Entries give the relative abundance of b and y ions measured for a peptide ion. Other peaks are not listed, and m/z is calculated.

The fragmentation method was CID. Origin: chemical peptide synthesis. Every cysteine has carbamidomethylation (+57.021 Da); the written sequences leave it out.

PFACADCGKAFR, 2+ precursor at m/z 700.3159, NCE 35
245.128 133 b2
316.166 163 b3
322.187 90 y2
369.689 22 y6^2
393.224 222 y3
427.203 9 y7^2
462.721 30 y8^2
476.196 128 b4
504.207 19 b9^2
521.319 55 y4
539.726 18 b10^2
542.737 86 y9^2
547.233 90 b5
578.255 999 y10^2
578.341 999 y5
613.260 31 b11^2
651.790 337 y11^2
662.260 463 b6
738.372 764 y6
822.291 25 b7
853.398 364 y7
879.312 27 b8
924.436 424 y8
1007.407 184 b9
1078.444 50 b10
1084.466 414 y9
1155.503 416 y10
1225.513 114 b11
1302.572 28 y11

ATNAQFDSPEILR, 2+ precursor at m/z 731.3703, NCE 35
287.135 57 b3
288.203 167 y2
358.172 197 b4
401.287 73 y3
415.224 29 y7^2
486.231 227 b5
530.330 27 y4
552.788 103 y9^2
588.306 111 y10^2
627.382 591 y5
633.299 220 b6
645.328 330 y11^2
695.852 226 y12^2
714.414 796 y6
748.326 214 b7
829.441 845 y7
835.358 196 b8
932.411 33 b9
976.510 999 y8
1061.453 61 b10
1104.568 495 y9
1174.537 122 b11
1175.605 208 y10
1287.622 132 b12
1289.648 15 y11

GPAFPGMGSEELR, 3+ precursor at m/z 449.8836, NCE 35
155.081 173 b2
175.119 38 y1
209.126 6 y3^2
226.119 175 b3
273.648 10 y4^2
288.203 104 y2
317.164 26 y5^2
373.187 999 b4
411.195 26 y7^2
417.246 102 y3
439.705 46 y8^2
470.240 97 b5
488.232 343 y9^2
527.261 381 b6
546.288 46 y4
561.766 74 y10^2
597.285 162 y11^2
633.320 23 y5
658.302 172 b7
690.342 54 y6
715.323 13 b8
802.355 10 b9
821.382 2 y7
931.398 3 b10
975.456 3 y9
1060.440 2 b11

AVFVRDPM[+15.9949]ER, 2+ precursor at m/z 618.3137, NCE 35
175.119 8 y1
287.179 3 b5^2
304.162 11 y2
318.181 11 b3
332.142 1 y5^2
393.219 1 b7^2
417.250 6 b4
451.197 5 y3
466.737 6 b8^2
531.258 19 b9^2
533.261 12 y8^2
548.250 703 y4
573.351 50 b5
663.277 21 y5
688.378 999 b6
785.430 4 b7
819.378 8 y6
918.446 3 y7
932.466 9 b8
1061.508 32 b9
1065.515 2 y8
1164.583 1 y9

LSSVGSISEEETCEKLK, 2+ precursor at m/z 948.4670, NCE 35
288.155 8 b3
387.224 14 b4
388.292 70 y3
444.245 13 b5
517.334 42 y4
531.277 43 b6
583.274 10 y9^2
626.790 110 y10^2
644.361 22 b7
677.365 112 y5
726.848 90 y12^2
755.359 243 y13^2
778.413 224 y6
804.893 274 y14^2
818.872 11 b15^2
848.409 367 y15^2
875.414 365 b16^2
891.925 160 y16^2
907.455 221 y7
989.479 2 b10
1036.498 275 y8
1118.521 34 b11
1165.541 212 y9
1219.569 57 b12
1252.573 999 y10
1365.657 214 y11
1379.599 8 b13
1452.689 150 y12
1508.642 23 b14
1509.710 292 y13
1608.779 11 y14
1636.737 25 b15
1695.811 20 y15
1749.821 71 b16

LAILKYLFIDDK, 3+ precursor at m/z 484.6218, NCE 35
147.113 6 y1
185.128 99 b2
189.087 1 y3^2
245.629 14 y4^2
262.140 60 y2
270.199 2 b5^2
298.213 26 b3
319.163 33 y5^2
351.731 5 b6^2
375.705 12 y6^2
377.167 43 y3
408.273 16 b7^2
411.297 18 b4
457.237 14 y7^2
490.251 25 y4
521.284 33 y8^2
538.349 5 b9^2
539.392 6 b5
577.826 199 y9^2
595.863 26 b10^2
634.368 999 y10^2
637.319 66 y5
653.376 4 b11^2
669.887 130 y11^2
702.455 20 b6
750.403 7 y6
815.539 26 b7
913.467 9 y7
962.607 15 b8
1041.562 2 y8
1075.691 1 b9

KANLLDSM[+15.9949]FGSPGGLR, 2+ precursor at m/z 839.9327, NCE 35
288.203 9 y2
314.182 38 b3
345.224 17 y3
395.714 20 y8^2
402.246 28 y4
427.266 66 b4
469.232 10 y9^2
499.299 597 y5
540.350 229 b5
547.271 63 b10^2
570.261 14 y11^2
586.331 194 y6
639.313 39 b12^2
643.352 370 y7
655.377 795 b6
667.824 6 b13^2
683.345 41 y13^2
696.335 38 b14^2
740.367 64 y14^2
742.409 60 b7
775.885 103 y15^2
790.421 443 y8
889.445 59 b8
937.456 88 y9
1024.488 999 y10
1036.513 138 b9
1093.535 105 b10
1139.515 650 y11
1180.567 289 b11
1252.599 348 y12
1277.620 13 b12
1334.641 24 b13
1365.683 92 y13
1391.662 40 b14
1479.726 79 y14
1504.746 77 b15
1550.763 75 y15

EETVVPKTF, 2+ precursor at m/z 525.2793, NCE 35
166.086 16 y1
246.644 1 y4^2
259.092 34 b2
267.134 14 y2
296.179 3 y5^2
345.713 1 y6^2
360.140 20 b3
395.229 88 y3
396.237 34 y7^2
459.209 41 b4
492.282 999 y4
558.277 96 b5
591.350 455 y5
655.330 3 b6
690.419 56 y6
783.425 5 b7
791.466 88 y7
884.472 15 b8
920.509 1 y8

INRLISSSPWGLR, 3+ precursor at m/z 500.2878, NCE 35
173.116 6 y3^2
175.119 36 y1
192.621 4 b3^2
228.134 9 b2
249.163 13 b4^2
266.156 6 y4^2
288.203 23 y2
305.705 82 b5^2
314.682 772 y5^2
345.224 124 y3
349.221 73 b6^2
358.198 127 y6^2
384.235 106 b3
392.737 62 b7^2
401.714 47 y7^2
436.253 380 b8^2
445.230 62 y8^2
484.780 49 b9^2
501.772 1 y9^2
531.304 165 y4
558.314 15 y10^2
577.819 43 b10^2
606.330 17 b11^2
610.404 138 b5
628.357 999 y5
636.365 75 y11^2
662.872 26 b12^2
693.386 67 y12^2
697.436 75 b6
715.389 106 y6
784.468 75 b7
802.421 58 y7
871.500 296 b8
889.453 107 y8
968.552 1 b9
1115.621 1 y10

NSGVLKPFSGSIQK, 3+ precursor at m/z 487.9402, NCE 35
147.113 6 y1
202.082 172 b2
238.147 2 y4^2
259.104 79 b3
266.658 6 y5^2
275.171 5 y2
300.179 7 b6^2
310.174 28 y6^2
348.706 4 b7^2
358.172 195 b4
383.708 1 y7^2
388.255 10 y3
422.240 11 b8^2
432.235 150 y8^2
465.756 6 b9^2
471.256 47 b5
475.287 8 y4
494.267 3 b10^2
496.282 84 y9^2
532.309 52 y5
537.783 3 b11^2
552.824 932 y10^2
594.325 5 b12^2
599.351 16 b6
602.358 172 y11^2
619.341 61 y6
630.869 999 y12^2
658.354 13 b13^2
674.385 87 y13^2
696.404 1 b7
766.409 10 y7
843.472 8 b8
863.462 87 y8
930.504 1 b9
987.526 1 b10
991.557 2 y9
1074.558 1 b11
1104.641 1 y10
1187.642 1 b12

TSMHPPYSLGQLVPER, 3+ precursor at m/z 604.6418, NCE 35
175.119 22 y1
189.087 1 b2
201.111 25 y3^2
229.097 8 b4^2
250.645 4 y4^2
304.162 11 y2
307.187 7 y5^2
326.150 8 b6^2
371.216 93 y6^2
399.727 56 y7^2
401.214 995 y3
407.681 22 b7^2
451.197 12 b8^2
456.269 88 y8^2
457.186 83 b4
499.785 71 y9^2
500.283 872 y4
507.739 122 b9^2
536.250 158 b10^2
554.239 16 b5
581.317 38 y10^2
600.279 2 b11^2
613.367 387 y5
651.292 41 b6
656.821 998 b12^2
678.370 83 y12^2
706.356 999 b13^2
741.425 136 y6
746.899 20 y13^2
798.447 186 y7
812.419 39 y14^2
814.355 117 b7
819.403 76 b15^2
855.935 12 y15^2
901.387 74 b8
911.531 12 y8
998.563 11 y9
1014.471 117 b9
1071.493 55 b10
1161.626 1 y10
1199.551 43 b11
1312.635 7 b12
1411.704 10 b13

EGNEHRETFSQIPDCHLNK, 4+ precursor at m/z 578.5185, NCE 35
171.104 7 y4^3
187.071 4 b2
224.448 2 y5^3
256.153 14 y4^2
261.156 61 y2
284.112 5 b5^2
295.141 3 y7^3
301.114 9 b3
318.474 34 b8^3
332.836 4 y8^3
336.168 609 y5^2
362.162 19 b6^2
374.240 83 y3
375.522 25 y9^3
393.682 19 y6^2
396.507 16 b10^3
404.533 9 y10^3
430.157 19 b4
439.194 20 b11^3
442.208 832 y7^2
453.556 22 y11^3
477.207 25 b8^2
487.238 13 y12^3
509.239 18 b13^3
511.299 85 y4
530.252 32 y13^3
547.581 85 b14^3
550.741 99 b9^2
567.216 178 b5
582.286 3 y14^3
594.257 176 b10^2
606.296 103 y10^2
627.972 148 y15^3
646.611 19 b16^3
658.287 764 b11^2
671.329 151 y5
679.830 56 y11^2
684.306 44 b17^3
709.001 35 y17^3
714.829 413 b12^2
728.008 24 y18^3
730.354 52 y12^2
763.355 9 b13^2
786.356 106 y6
794.875 30 y13^2
820.869 272 b14^2
852.359 5 b7
883.409 999 y7
941.455 6 y15^2
953.407 6 b8
969.413 2 b16^2
996.493 13 y8
1062.998 1 y17^2
1082.977 15 b18^2
1100.476 6 b9
1124.552 1 y9
1187.508 2 b10
1211.584 3 y10
1315.566 1 b11
1428.650 2 b12